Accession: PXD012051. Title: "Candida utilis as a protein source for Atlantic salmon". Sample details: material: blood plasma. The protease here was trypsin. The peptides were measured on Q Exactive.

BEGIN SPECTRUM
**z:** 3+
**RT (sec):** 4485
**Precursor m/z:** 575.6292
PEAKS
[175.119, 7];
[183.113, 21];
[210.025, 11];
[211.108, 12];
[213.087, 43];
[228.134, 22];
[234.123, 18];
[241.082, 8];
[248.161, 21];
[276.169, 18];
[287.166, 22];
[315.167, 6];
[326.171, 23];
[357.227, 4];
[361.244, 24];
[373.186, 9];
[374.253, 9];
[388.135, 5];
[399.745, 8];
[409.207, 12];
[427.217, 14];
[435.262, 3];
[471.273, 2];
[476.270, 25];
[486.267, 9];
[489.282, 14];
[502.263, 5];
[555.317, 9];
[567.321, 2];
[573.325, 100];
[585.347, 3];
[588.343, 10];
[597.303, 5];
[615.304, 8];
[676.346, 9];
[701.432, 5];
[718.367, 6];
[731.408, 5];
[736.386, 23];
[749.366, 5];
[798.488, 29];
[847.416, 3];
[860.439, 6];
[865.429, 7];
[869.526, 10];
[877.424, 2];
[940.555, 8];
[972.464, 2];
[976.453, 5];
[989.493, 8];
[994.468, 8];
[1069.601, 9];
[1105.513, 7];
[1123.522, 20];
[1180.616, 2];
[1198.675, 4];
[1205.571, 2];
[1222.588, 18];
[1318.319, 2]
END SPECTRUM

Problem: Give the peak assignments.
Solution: y2 at 248.161, y3 at 361.244, y4 at 476.270, y5 at 573.325, y5++ at 287.166, y6 at 736.386, y7 at 865.429, y8 at 994.468, y9 at 1123.522, y10 at 1222.588, b2 at 228.134, b6 at 731.408, b8 at 989.493, y5-H2O at 555.317, y6-H2O at 718.367, y7-H2O at 847.416, y8-H2O at 976.453, y9-H2O at 1105.513, b2-NH3 at 211.108, b4-NH3 at 486.267, b8-NH3 at 972.464, int. PD at 213.087, int. FK at 276.169, int. PDL at 326.171, int. EEE at 388.135, int. PDLT at 427.217, int. NFKV at 489.282

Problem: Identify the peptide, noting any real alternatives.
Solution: LNFKVEEEYPDLTK
Est. probability: 99%

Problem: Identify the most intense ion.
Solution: That's y5 at m/z 573.325, in other words the last 5 residues (PDLTK), charge 1+.

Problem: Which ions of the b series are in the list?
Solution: b2, b6 and b8.

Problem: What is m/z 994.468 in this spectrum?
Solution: What appears at m/z 994.468 is y8, namely the last 8 residues (EEYPDLTK), charge 1+.

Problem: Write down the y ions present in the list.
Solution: y2, y3, y4, y5, y6, y7, y8, y9 and y10.